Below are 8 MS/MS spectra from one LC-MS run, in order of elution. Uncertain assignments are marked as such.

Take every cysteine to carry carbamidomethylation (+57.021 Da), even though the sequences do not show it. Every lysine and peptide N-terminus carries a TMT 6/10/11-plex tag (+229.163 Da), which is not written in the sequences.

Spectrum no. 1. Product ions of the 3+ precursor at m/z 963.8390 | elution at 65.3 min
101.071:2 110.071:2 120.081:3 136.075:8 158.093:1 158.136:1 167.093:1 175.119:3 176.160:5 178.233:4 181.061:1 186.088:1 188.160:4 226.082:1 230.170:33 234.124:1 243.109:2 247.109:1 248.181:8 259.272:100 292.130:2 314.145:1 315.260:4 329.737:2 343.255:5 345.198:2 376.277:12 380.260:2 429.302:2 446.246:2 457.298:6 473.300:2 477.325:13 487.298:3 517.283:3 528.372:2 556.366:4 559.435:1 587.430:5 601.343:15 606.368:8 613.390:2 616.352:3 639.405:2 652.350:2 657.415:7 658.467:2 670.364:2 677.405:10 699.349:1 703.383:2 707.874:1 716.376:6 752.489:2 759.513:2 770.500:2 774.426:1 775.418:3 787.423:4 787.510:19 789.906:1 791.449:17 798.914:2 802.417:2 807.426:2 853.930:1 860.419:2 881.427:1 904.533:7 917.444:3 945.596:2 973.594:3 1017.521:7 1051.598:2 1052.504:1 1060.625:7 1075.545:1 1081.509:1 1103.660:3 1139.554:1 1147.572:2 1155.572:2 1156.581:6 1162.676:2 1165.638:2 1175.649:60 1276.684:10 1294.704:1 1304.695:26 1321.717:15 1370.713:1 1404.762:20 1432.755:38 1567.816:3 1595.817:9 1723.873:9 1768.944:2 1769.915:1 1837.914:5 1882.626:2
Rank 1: KAEWSDEQYQNFINAETK via the M+1 peak, very strong, 99%
Monoisotopic mass: 2887.4961 Da; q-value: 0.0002; Measured neutral mass: 2888.495 Da (M+1 peak); Order not fixed by the main ion series: none
Fragment matches:
ion	m/z
b6	1175.649
b8	1432.755
whole tag	230.170
b7	1304.695
a8	1404.762
b3	787.510
y5	791.449
y2	477.325
y1	376.277
y9-NH3	1276.684
y4	677.405
b10	1723.873
b9	1595.817
immonium Y	136.075
y3	606.368
y6	904.533
b5	1060.625
b1	587.430
b11	1837.914
immonium F	120.081
a9	1567.816
b4	973.594
b4++	487.298
y8	1165.638
a3	759.513
internal QY	292.130
a4	945.596
b2++	329.737
immonium Q	101.071
b2	658.467
internal QN	243.109
y7	1051.598
b8-H2O++	707.874
a1	559.435
b10-NH3++	853.930
internal NA-CO	158.093
internal NA	186.088
y5-NH3	774.426

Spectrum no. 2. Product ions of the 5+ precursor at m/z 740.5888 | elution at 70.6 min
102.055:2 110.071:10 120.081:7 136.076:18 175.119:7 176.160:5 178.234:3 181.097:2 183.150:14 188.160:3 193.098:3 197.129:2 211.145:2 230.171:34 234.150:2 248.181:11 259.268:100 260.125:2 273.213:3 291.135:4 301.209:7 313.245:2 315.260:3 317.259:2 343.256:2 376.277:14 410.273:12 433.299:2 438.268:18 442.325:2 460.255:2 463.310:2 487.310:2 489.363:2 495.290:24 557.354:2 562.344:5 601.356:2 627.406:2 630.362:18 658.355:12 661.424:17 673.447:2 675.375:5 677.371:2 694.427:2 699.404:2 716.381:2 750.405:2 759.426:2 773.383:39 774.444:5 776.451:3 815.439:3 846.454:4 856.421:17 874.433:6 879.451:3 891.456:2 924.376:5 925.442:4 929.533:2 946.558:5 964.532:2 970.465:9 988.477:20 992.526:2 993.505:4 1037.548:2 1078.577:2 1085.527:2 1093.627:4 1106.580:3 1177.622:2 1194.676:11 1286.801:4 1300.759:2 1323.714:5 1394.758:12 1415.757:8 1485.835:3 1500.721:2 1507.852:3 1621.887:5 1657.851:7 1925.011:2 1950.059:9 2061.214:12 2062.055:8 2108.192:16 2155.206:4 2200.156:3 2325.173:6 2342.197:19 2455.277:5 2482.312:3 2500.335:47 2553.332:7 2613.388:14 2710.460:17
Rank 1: AHGYDTNPIGGYDKENIAETFGLDKER via the M+1 peak, very strong, 99%
Monoisotopic mass: 3696.8992 Da; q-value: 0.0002; Measured neutral mass: 3697.908 Da (M+1 peak); Order not fixed by the main ion series: G10-D13, K14-E15, G22-L23, K25-E26
Fragment matches:
ion	m/z
y18	2500.335
b5	773.383
whole tag	230.171
b3	495.290
b7	988.477
immonium Y	136.076
b2	438.268
a4	630.362
y3	661.424
y20	2710.460
b6-H2O	856.421
y14	2108.192
y19	2613.388
internal PI-CO	183.150
b4	658.355
a2	410.273
y10	1394.758
y8	1194.676
immonium H	110.071
b7-H2O	970.465
immonium F	120.081
y1	175.119
b1	301.209
b6	874.433
y12	1621.887
y6	946.558
y9	1323.714
y7	1093.627
a1	273.213
y11	1507.852
y18-H2O	2482.312
y4	776.451
internal KE	487.310
internal PI	211.145
b8	1085.527
y4-NH3	759.426
internal KEN	601.356
y6-NH3	929.533
internal DKEN	716.381
immonium E	102.055

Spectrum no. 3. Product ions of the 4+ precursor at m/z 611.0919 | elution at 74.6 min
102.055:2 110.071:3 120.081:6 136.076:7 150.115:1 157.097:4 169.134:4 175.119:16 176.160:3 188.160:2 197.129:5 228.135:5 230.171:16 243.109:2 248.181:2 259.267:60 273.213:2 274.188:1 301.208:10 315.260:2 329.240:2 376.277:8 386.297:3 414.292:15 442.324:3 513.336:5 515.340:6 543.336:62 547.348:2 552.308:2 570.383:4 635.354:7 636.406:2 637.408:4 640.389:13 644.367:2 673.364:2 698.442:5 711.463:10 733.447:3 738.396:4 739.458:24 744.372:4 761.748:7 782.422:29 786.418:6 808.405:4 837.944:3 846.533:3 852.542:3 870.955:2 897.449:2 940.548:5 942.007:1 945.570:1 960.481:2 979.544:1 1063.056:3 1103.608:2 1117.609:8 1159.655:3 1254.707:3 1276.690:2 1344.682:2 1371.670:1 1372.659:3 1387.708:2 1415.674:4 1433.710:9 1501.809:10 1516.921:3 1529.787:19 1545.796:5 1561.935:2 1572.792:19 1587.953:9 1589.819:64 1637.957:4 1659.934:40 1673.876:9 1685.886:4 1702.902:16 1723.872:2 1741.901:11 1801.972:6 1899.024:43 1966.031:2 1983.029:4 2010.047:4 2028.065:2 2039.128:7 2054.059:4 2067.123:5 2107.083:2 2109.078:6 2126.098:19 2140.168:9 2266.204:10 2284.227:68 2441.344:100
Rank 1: ALEPVIPSEKDFPYTVR with a sodium ion in place of a proton (+21.982 Da); the site is not settled, strong, 90%
Measured neutral mass: 2440.338 Da
Fragment matches:
ion	m/z
parent	2441.344
y11	1589.819
b3	543.336
y14	1899.024
b11	1659.934
y6	782.422
b5	739.458
y11-NH3	1572.792
y12	1702.902
whole tag	230.171
y1	175.119
b2	414.292
b4	640.389
a5	711.463
b1	301.208
y5	635.354
immonium Y	136.076
a14	2039.128
immonium F	120.081
y13	1801.972
a3	515.340
b14	2067.123
internal PV	197.129
internal PV-CO	169.134
internal PSE(na)KD	808.405
y12-NH3	1685.886
y15-H2O	2010.047
b6	852.542
a2	386.297
y8	1254.707
a1	273.213
y15	2028.065
immonium E	102.055
y7	897.449
y2	274.188

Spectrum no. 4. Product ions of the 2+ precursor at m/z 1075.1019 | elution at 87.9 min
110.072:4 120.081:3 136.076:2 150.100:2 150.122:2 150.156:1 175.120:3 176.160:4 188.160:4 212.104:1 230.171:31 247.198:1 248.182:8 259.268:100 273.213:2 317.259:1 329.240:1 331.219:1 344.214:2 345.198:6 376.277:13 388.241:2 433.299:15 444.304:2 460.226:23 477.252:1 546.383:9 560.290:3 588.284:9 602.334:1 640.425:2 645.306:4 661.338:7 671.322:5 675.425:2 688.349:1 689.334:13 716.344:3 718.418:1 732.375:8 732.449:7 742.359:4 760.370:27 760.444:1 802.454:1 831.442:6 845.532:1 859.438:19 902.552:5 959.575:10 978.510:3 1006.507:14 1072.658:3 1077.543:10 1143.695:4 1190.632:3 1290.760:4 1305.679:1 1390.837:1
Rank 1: N(deam)DQTAVFALGGLGEIGK, very strong, 98%
Monoisotopic mass: 2148.1832 Da; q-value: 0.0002; Measured neutral mass: 2148.189 Da; Order not fixed by the main ion series: none
Fragment matches:
ion	m/z
whole tag	230.171
b5	760.370
b2	460.226
b6	859.438
y2	433.299
b7	1006.507
b4	689.334
y1	376.277
b8	1077.543
y8	959.575
y3	546.383
b3	588.284
a5	732.375
y5	732.449
a4	661.338
b1	345.198
a6	831.442
y7	902.552
b4-H2O	671.322
y10	1143.695
b5-H2O	742.359
y11	1290.760
y9	1072.658
immonium F	120.081
b9	1190.632
a7	978.510
a3	560.290
y4	675.425
y6	845.532

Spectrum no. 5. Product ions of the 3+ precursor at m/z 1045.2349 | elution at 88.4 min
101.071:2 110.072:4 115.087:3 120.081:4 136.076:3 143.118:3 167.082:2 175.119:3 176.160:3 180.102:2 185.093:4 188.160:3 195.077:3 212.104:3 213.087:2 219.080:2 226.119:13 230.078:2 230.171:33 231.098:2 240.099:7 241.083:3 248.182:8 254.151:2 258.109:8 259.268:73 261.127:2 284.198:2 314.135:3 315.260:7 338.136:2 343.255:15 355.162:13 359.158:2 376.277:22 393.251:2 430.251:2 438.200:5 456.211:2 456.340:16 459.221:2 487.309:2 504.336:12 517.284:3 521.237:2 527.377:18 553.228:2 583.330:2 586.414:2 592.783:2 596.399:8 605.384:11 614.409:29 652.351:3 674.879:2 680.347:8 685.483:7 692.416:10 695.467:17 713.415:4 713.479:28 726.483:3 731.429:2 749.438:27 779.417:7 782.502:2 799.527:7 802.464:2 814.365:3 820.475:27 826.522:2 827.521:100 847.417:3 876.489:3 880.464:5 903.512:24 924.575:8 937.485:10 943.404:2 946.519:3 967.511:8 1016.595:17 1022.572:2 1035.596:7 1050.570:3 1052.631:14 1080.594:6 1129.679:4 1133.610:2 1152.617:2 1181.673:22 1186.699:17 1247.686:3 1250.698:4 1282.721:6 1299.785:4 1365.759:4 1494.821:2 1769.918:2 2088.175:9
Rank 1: IIASVNPQETTEQELGLLM(ox)AGSTQK via the M+1 peak, very strong, 99%
Monoisotopic mass: 3131.6790 Da; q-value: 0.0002; Measured neutral mass: 3132.683 Da (M+1 peak); Order not fixed by the main ion series: T11-E14, G16-L17
Fragment matches:
ion	m/z
b6	827.521
whole tag	230.171
b4	614.409
b5	713.479
y5	749.438
y6	820.475
y7-CH4SO	903.512
b9	1181.673
y1	376.277
b3	527.377
y8-CH4SO	1016.595
b5-H2O	695.467
y10-CH4SO	1186.699
b2	456.340
b1	343.255
b8	1052.631
internal PQ	226.119
internal PQE	355.162
y2	504.336
y3	605.384
y4	692.416
internal QE	258.109
y7	967.511
b4-H2O	596.399
b7	924.575
a1	315.260
a6	799.527
internal QE-H2O	240.099
a5	685.483
y8	1080.594
b10	1282.721
y11-CH4SO	1299.785
y10	1250.698
b11-H2O	1365.759
y9-CH4SO	1129.679
internal NP	212.104
b14	1769.918
immonium Q	101.071
internal PQET	456.211
internal LM(ox)	261.127
y6-H2O	802.464
y2-NH3	487.309
internal ET	231.098
y5-H2O	731.429
internal LGL	284.198
internal M(ox)A	219.080
internal ET-H2O	213.087
a4	586.414
internal QET	359.158

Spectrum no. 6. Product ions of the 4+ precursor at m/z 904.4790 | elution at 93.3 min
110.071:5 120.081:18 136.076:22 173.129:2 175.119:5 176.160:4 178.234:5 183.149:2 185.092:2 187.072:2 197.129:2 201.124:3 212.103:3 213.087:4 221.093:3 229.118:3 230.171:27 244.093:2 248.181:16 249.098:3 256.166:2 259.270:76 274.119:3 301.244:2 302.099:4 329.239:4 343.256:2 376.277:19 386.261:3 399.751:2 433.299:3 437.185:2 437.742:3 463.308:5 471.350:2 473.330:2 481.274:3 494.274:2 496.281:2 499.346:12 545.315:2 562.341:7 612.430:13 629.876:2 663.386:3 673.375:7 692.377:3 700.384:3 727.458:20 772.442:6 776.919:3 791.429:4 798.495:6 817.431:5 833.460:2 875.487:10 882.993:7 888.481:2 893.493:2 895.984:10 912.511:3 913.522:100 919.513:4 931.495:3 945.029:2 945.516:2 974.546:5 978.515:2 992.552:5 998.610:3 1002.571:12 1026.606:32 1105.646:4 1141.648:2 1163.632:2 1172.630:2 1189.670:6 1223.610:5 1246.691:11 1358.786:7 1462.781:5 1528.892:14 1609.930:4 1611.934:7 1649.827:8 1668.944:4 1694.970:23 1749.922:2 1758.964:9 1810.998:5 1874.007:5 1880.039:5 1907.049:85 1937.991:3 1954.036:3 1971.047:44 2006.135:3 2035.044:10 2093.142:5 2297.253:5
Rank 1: SDLQVFPIGLGTN(deam)AVGGHNLYPNLNEETGK via the M+1 peak, very weak, 20%; or SDLQVFPIGLGTNAVGGHN(deam)LYPNLNEETGK via the M+1 peak, very weak, 20%; or SDLQVFPIGLGTNAVGGHNLYPN(deam)LNEETGK via the M+1 peak, very weak, 15%; or SDLQVFPIGLGTNAVGGHNLYPNLNEETGK via the M+2 peak, very weak, 5%; or other, weak, 40%
A deamidated peptide is hard to tell from a heavier isotope of the unmodified one.
Measured neutral mass: 3613.887 Da (M+1 peak)
Fragment matches, taking the likeliest candidate:
ion	m/z
whole tag	230.171
immonium Y	136.076
y1	376.277
immonium F	120.081
b4	673.375
b5	772.442
immonium H	110.071
b6	919.513
y2	433.299
y4	663.386
b3	545.315

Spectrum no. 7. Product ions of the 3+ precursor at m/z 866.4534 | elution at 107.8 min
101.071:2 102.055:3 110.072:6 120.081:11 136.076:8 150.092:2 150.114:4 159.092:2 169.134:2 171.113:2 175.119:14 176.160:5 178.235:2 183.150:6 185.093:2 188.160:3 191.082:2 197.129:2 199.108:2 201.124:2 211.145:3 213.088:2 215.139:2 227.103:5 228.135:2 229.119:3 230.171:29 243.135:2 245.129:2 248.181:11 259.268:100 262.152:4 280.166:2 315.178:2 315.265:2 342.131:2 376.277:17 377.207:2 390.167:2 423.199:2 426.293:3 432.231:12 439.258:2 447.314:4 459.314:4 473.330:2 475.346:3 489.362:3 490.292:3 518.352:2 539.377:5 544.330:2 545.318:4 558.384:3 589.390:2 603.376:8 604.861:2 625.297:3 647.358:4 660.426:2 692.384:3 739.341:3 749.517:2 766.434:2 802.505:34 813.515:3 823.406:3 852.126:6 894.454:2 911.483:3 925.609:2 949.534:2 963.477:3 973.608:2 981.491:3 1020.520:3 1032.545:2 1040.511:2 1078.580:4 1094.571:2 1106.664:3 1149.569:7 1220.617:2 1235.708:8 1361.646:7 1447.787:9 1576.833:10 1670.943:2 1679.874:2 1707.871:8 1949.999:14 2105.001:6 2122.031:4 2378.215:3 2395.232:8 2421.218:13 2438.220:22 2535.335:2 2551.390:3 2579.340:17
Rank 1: SDIFGKEPDEMLELIMDR via the M+1 peak, very strong, 99%
Monoisotopic mass: 2595.3330 Da; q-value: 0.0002; Measured neutral mass: 2596.338 Da (M+1 peak); Order not fixed by the main ion series: S1-D2, G5-K6, P8-D9, L12-E13, L14-D17
Fragment matches:
ion	m/z
whole tag	230.171
b13	1949.999
y1	175.119
b2	432.231
immonium F	120.081
b10	1576.833
b9	1447.787
b11	1707.871
b7	1235.708
y11	1361.646
y9	1149.569
b3	545.318
y5	647.358
b4	692.384
y8	1020.520
immonium E	102.055
b6	1106.664
internal GKE	544.330
y5-H2O++	315.178
a11	1679.874
internal EPD	342.131

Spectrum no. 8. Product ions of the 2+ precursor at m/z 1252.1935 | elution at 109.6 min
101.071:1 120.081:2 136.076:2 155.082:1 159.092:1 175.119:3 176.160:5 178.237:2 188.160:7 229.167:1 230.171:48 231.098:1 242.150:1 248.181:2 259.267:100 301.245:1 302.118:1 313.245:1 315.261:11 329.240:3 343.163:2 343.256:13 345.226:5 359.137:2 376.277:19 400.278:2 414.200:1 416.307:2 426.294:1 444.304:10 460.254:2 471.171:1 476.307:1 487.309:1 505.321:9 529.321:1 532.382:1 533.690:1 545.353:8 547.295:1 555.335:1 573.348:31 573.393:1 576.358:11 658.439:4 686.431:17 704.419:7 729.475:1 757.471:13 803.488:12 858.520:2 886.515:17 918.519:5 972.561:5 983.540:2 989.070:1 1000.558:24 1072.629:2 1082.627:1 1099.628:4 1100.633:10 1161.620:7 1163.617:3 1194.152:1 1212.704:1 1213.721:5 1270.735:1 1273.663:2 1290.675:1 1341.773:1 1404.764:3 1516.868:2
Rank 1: LTELAENVLQGWDVQAEK via the M+2 peak, strong, 90%; or LTELAENVLQ(deam)GWDVQAEK via the M+1 peak, very weak, 10%
A deamidated peptide is hard to tell from a heavier isotope of the unmodified one.
Monoisotopic mass: 2500.3579 Da; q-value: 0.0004; Measured neutral mass: 2502.372 Da (M+2 peak); Order not fixed by the main ion series: G11-W12
Fragment matches, taking the likeliest candidate:
ion	m/z
whole tag	230.171
b3	573.348
b7	1000.558
y1	376.277
b4	686.431
b6	886.515
b1	343.256
b5	757.471
y5	803.488
a1	315.261
y3	576.358
b2	444.304
b8 13C	1100.633
y2	505.321
a3	545.353
y8	1161.620
y4	704.419
y6	918.519
a7	972.561
a4	658.439
b8	1099.628
a6	858.520
internal GWD	359.137
internal ENV	343.163
a2	416.307
b7-NH3	983.540
b9	1212.704
internal AENV	414.200
b3-H2O	555.335
b2-H2O	426.294
y2-H2O	487.309
a5	729.475
internal LQ	242.150
immonium Q	101.071
immonium W	159.092
internal WD	302.118
internal TE	231.098

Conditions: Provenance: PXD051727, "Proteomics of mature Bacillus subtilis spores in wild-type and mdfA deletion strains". Species of origin: Bacillus subtilis PY79. The study asks how metabolic differentiation during sporulation, which depends on the mdfA (yjbA) gene, affects the proteome of mature Bacillus subtilis spores. Wild-type and mdfA deletion spores were labelled with two TMT10plex tags (129C and 130N), combined, and split into eight high-pH reversed-phase fractions. Sample details: strain: PY79; material: mature spores; extract: high pH reversed-phase peptide fraction; fraction: 4. Digestion enzyme: trypsin. Measured on Orbitrap Fusion.